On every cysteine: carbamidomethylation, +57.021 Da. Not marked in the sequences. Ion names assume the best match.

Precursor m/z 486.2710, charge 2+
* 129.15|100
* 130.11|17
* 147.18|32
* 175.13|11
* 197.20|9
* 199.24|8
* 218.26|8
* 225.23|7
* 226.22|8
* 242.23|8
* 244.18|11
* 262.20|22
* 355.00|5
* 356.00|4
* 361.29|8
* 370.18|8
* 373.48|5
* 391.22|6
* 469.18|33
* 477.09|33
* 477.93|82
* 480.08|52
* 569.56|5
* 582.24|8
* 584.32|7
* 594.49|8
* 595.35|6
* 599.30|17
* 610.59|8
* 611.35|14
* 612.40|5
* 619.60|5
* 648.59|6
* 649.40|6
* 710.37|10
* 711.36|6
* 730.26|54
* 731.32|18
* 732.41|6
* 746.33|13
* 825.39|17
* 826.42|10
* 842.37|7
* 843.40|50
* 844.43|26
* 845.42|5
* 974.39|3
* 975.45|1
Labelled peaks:
147.18: y1
262.20: y2
361.29: y3
599.30: y5
730.26: y6
843.40: y7
242.23: b2
611.35: b5
710.37: b6
825.39: b7
129.15: y1-H2O
244.18: y2-H2O
582.24: y5-NH3
225.23: b2-NH3
477.09: prec-H2O++
612.40: b5 isotope
731.32: y6 isotope
844.43: y7 isotope
Possible sequences:
  KLMTHVDK	99%
Mods: none; Theoretical neutral mass: 970.5270 Da; Error: +0.5 ppm; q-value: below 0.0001; Source protein: AP-3 complex subunit delta-1 (Ap3d1, O54774); Position in protein: 379-386; Organism: Mus musculus; Measured neutral mass: 970.527 Da; Residues whose order the peaks leave open: T4-H5

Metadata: Organism: Mus musculus. Protease for the digest: trypsin. Instrument = Orbitrap Fusion Lumos; fragmentation = HCD. Expect fragment mass errors of up to 0.5 m/z.